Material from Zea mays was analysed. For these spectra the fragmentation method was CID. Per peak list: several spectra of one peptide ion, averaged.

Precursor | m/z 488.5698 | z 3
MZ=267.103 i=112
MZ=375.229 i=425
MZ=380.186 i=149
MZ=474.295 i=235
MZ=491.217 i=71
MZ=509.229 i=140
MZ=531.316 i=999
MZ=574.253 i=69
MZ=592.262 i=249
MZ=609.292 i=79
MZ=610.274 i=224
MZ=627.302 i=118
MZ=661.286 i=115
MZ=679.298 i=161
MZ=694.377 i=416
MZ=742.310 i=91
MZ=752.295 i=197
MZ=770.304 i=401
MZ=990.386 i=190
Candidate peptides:
- EHIETC[Carbamidomethyl]YGVLSR	99%
Calculated monoisotopic mass: 1462.6875 Da
Fragment ions:
y3	375.229
y4	474.295
y5	531.316
y6	694.377
b2	267.103
b3	380.186
b4	509.229
b5	610.274
b6	770.304
b8	990.386
b4-H2O	491.217
b5-H2O	592.262
b6-H2O	752.295
a6	742.310